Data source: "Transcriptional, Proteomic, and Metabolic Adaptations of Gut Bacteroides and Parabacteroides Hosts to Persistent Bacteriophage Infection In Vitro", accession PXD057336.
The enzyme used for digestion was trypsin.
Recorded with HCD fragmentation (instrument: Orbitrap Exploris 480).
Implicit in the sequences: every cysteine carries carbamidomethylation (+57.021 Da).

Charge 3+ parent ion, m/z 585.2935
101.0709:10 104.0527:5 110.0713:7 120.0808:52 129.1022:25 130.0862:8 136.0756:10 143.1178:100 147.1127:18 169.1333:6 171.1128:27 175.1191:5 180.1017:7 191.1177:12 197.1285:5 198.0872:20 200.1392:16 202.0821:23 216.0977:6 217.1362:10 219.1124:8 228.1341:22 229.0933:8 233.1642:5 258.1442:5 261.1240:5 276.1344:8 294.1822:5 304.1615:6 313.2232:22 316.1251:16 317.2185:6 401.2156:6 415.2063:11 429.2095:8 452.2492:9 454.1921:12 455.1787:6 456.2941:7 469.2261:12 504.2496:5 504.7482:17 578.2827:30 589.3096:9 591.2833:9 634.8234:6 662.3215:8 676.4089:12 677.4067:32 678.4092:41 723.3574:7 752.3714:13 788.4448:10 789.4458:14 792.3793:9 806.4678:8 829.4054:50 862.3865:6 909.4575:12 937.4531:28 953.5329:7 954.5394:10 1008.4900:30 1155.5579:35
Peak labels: 147.1127 = y1 +K | 294.1822 = y2 +F | 452.2492 = y4 +SA | 589.3096 = y5 +H | 752.3714 = y6 +Y | 937.4531 = y8 +GQ | 469.2261 = y8^2 | 1008.4900 = y9 +A | 504.7482 = y9^2 | 1155.5579 = y10 +F | 578.2827 = y10^2 | 634.8234 = y11^2 +I | 792.3793 = y14^2 +SNN | 171.1128 = b2 +GL | 258.1442 = b3 +S | 129.1022 = y1-H2O | 130.0862 = y1-NH3 | 143.1178 = a2 | 191.1177 = int. FA-CO | 200.1392 = int. NI-CO | 202.0821 = int. SN | 219.1124 = int. FA | 228.1341 = int. NI | 229.0933 = int. NN | 276.1344 = int. FAG | 316.1251 = int. SNN | 429.2095 = int. LSNN | 101.0709 = imm Q | 110.0713 = imm H | 120.0808 = imm F | 136.0756 = imm Y
Possible sequences:
* GLSNNIFAGQYHSAFK, confident, 99%
Molecular formula: C80H116N22O23
Theoretical neutral mass: 1752.8584 Da
Precursor error: +0.2 ppm
Share of listed intensity explained: 61%
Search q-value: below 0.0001